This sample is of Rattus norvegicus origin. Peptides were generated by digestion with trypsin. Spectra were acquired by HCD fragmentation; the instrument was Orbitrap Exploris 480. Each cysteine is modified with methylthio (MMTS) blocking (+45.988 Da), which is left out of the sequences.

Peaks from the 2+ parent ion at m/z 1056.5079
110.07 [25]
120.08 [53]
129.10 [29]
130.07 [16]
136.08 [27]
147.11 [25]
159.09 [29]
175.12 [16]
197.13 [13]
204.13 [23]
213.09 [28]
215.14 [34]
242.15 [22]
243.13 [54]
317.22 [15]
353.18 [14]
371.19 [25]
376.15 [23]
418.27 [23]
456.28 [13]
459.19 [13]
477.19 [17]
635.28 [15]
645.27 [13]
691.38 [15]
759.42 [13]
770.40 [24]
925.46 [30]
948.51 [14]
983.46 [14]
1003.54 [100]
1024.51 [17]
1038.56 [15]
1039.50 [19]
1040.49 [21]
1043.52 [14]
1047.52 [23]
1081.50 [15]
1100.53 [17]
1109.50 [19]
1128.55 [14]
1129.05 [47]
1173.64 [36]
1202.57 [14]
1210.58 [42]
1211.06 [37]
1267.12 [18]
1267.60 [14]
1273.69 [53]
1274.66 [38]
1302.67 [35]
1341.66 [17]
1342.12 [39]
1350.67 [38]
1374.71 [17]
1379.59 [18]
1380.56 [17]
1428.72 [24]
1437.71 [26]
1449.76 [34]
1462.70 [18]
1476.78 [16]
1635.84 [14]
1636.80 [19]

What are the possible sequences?
PDYTWFEGIPFHAFGISK (prob. 0.90)

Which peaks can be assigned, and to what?
110.07 -> imm. H, 120.08 -> imm. F, 129.10 -> y1-H2O, 136.08 -> imm. Y, 147.11 -> y1, 159.09 -> imm. W, 213.09 -> b2, 376.15 -> b3, 459.19 -> b4-H2O, 477.19 -> b4, 645.27 -> b5-H2O, 759.42 -> y7, 983.46 -> b17^2, 1003.54 -> y9, 1047.52 -> p-H2O^2, 1081.50 -> a9, 1109.50 -> b9, 1173.64 -> y11, 1302.67 -> y12, 1449.76 -> y13, 1635.84 -> y14

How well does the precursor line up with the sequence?
Calculated m/z 1056.5149 implies an error of -6.6 ppm.

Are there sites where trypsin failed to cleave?
No missed sites.

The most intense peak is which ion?
m/z 1003.54 = y9; the last 9 residues (PFHAFGISK), charge 1+.

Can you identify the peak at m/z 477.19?
m/z 477.19 is due to b4, that is, the first 4 residues (PDYT), charge 1+.